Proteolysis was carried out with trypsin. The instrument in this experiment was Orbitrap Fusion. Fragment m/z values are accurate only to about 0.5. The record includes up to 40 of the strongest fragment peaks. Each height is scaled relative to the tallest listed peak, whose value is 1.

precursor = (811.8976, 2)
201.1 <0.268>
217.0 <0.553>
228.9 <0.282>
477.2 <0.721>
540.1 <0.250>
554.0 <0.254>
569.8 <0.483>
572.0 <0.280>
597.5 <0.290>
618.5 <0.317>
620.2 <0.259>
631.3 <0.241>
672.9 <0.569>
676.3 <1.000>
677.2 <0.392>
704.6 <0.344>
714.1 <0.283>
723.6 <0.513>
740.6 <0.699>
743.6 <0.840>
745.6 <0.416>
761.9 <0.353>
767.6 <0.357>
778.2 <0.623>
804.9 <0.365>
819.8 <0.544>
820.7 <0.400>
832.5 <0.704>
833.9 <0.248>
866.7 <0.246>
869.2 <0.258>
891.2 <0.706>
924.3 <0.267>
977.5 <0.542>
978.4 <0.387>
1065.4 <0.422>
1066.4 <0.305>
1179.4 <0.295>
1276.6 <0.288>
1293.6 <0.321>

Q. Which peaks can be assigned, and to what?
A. 477.2 is y4, 891.2 is y8, 778.2 is y7, 217.0 is b2, 1065.4 is y10, 978.4 is y9, 1293.6 is y12, 1066.4 is y10 M+1, 1179.4 is y11, 1276.6 is y12-NH3, 714.1 is b7-H2O, 540.1 is b5-H2O

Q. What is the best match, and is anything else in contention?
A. TDINNSSLTSINSEK - 0.99

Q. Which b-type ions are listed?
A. b2.

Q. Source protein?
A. Sulfite reductase [ferredoxin] (Tery_3544, Q10YP3), residues 594 to 608.

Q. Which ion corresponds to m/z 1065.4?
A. The peak at m/z 1065.4 is y10: the last 10 residues (SSLTSINSEK), charge 1+.

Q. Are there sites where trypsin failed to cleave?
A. No site was missed.